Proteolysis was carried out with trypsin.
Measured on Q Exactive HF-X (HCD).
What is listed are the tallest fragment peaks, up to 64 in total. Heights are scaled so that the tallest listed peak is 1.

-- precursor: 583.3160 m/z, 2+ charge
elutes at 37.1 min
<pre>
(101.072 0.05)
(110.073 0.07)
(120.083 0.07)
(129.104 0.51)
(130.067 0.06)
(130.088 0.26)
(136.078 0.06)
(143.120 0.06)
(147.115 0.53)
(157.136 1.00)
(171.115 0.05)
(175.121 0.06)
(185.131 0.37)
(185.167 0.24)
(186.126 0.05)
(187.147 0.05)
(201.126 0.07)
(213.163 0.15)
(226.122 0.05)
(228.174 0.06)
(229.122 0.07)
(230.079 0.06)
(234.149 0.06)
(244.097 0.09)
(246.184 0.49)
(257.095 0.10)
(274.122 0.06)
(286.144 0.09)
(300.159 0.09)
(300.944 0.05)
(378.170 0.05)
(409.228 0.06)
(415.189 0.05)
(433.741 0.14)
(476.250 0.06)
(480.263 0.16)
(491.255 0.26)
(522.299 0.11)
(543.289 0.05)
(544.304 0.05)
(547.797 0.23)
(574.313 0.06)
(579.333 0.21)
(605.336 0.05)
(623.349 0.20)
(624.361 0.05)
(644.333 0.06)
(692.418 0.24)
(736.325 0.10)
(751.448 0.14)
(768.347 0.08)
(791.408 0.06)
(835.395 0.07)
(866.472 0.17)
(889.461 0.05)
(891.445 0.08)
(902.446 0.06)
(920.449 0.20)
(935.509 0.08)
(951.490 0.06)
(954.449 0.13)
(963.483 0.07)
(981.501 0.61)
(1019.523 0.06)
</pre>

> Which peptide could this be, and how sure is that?
1. ALDDKTFEVK [very high]

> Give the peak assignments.
157.136 = a2, 981.501 = y8, 147.115 = y1, 129.104 = y1-H2O, 246.184 = y2, 185.131 = b2, 491.255 = y8 2+, 130.088 = y1-NH3, 547.797 = y9 2+, 623.349 = y5, 920.449 = b8, 866.472 = y7, 751.448 = y6, 433.741 = y7 2+, 522.299 = y4, 300.159 = b3, 229.122 = int. LD, 963.483 = y8-H2O, 120.083 = imm F, 201.126 = int. LD-CO, 228.174 = y2-H2O, 574.313 = precursor-H2O 2+, 1019.523 = b9, 791.408 = b7, 644.333 = b6, 902.446 = b8-H2O, 378.170 = int. TFE, 605.336 = y5-H2O, 543.289 = b5, 415.189 = b4
Likely also present: DNNQIVAAYR, charge 2, m/z 582.30; its peaks: 175.121 = y1, 230.079 = b2, 409.228 = y3, 480.263 = y4, 579.333 = y5, 692.418 = y6